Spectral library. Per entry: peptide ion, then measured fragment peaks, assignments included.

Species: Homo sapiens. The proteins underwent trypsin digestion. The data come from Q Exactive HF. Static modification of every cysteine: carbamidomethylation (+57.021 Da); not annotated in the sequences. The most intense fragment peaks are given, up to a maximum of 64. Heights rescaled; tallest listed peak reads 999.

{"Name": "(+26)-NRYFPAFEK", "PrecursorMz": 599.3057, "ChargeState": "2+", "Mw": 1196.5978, "msms": [[101.07, 33], [102.06, 153, "E immonium"], [103.09, 33], [110.07, 67], [117.29, 29], [120.08, 978, "F immonium"], [129.10, 999, "y1-H2O"], [130.09, 364, "y1-NH3"], [136.08, 101, "Y immonium"], [143.03, 26], [147.11, 495, "y1"], [157.13, 47], [159.09, 34], [169.10, 45, "int(PA)"], [175.12, 174], [185.17, 58], [208.54, 31], [210.03, 43], [221.13, 62], [240.13, 128], [242.19, 41], [249.12, 63, "int(FE-CO)"], [254.12, 60], [258.14, 393, "y2-H2O"], [276.16, 182, "y2"], [277.12, 49, "int(FE)"], [280.14, 40, "b2-NH3"], [288.20, 99], [290.16, 45], [304.15, 57, "b4 2+"], [306.02, 59], [316.17, 29, "int(FPA)"], [352.68, 105, "b5 2+"], [377.18, 56], [423.22, 149, "y3"], [443.20, 52, "b3-NH3"], [445.21, 55, "int(PAFE)"], [460.23, 52, "b3"], [504.28, 147], [529.28, 36, "y8 2+"], [532.28, 36], [573.31, 38], [577.78, 59], [579.30, 67, "a4"], [590.29, 167], [591.31, 121, "y5"], [603.35, 38], [607.30, 387, "b4"], [660.36, 129], [747.39, 309, "a6"], [775.39, 621, "b6"], [816.42, 67], [843.41, 36], [894.46, 479, "a7"], [906.46, 58], [922.45, 411, "b7"], [956.50, 58], [1023.51, 252, "a8"], [1051.49, 233, "b8"], [1191.57, 34]]}
Assignment confidence: 0.85

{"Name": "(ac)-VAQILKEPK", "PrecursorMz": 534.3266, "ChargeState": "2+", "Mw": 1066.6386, "msms": [[101.07, 179, "Q immonium"], [103.06, 95], [110.07, 136], [114.09, 999, "a1"], [120.08, 148], [129.10, 796, "y1-H2O"], [136.08, 150], [139.12, 175], [145.68, 94], [147.11, 351, "y1"], [154.14, 101], [167.12, 467], [175.12, 148], [185.13, 554, "a2"], [189.55, 84], [195.11, 562, "b2-H2O"], [200.10, 124], [213.12, 363, "b2"], [226.15, 166, "y2-H2O"], [230.15, 103], [240.13, 115], [244.17, 913, "y2"], [341.18, 645, "b3"], [355.20, 345, "y3-H2O"], [378.82, 111], [430.25, 92], [454.27, 119, "b4"], [478.87, 92], [484.31, 129, "int(ILKE)"], [501.30, 161, "y4"], [525.31, 136], [595.34, 121], [614.38, 386, "y5"], [683.41, 126], [727.47, 491, "y6"], [838.50, 148, "y7-NH3"], [855.52, 448, "y7"], [926.57, 98, "y8"]]}
Assignment confidence: 0.85